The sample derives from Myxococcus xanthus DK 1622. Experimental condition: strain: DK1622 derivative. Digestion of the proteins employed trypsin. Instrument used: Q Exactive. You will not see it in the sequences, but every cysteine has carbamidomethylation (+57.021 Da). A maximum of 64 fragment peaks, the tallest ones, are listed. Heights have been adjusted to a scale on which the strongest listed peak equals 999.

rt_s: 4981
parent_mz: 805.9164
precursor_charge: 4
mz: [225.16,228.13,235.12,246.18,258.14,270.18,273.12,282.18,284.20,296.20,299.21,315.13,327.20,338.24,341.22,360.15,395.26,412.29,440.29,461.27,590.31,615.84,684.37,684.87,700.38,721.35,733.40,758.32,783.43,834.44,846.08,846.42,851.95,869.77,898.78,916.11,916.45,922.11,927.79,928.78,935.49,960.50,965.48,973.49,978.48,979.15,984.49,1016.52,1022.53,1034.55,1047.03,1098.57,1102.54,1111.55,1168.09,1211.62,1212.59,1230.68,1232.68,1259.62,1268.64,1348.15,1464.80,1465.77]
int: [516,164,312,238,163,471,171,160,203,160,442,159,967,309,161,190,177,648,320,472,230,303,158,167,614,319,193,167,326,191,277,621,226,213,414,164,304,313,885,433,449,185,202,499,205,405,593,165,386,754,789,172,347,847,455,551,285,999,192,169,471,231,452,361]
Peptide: GVLGLSSANSLEFNEHTPHPVVTLMESQVK [99%]
PTMs: none | Bond coverage: 23 of 29 | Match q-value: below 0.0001 | Protein: CTP synthase (pyrG, Q1DDB7) | Species: Myxococcus xanthus | Measured neutral mass: 3219.636 Da | Residues whose order the peaks leave open: G1-L3, N14-E15, P20-V21, S27-Q28, V29-K30
Annotated peaks:
1230.68: y11
327.20: b4
927.79: y25^3+
1111.55: y19^2+
1047.03: y18^2+
1034.55: y9
412.29: a5
846.42: y22^3+ 13C
984.49: y27^3+
1211.62: y21^2+
973.49: y17^2+
461.27: y4
270.18: b3
1268.64: y22^2+
1168.09: y20^2+
1464.80: y13
935.49: y8
299.21: a4
898.78: y24^3+
1102.54: y19-18^2+
783.43: y14^2+
440.29: b5
721.35: y6
235.12: internal PH
615.84: y11^2+
846.08: y22^3+
246.18: y2
590.31: y5
851.95: y15^2+
869.77: y23^3+
284.20: internal LGL
965.48: y26^3+
834.44: y7
360.15: internal SSAN
273.12: internal SAN
1259.62: y22-18^2+
684.87: y12^2+ 13C
228.13: internal QV
258.14: internal GLS
296.20: internal PVV
684.37: y12^2+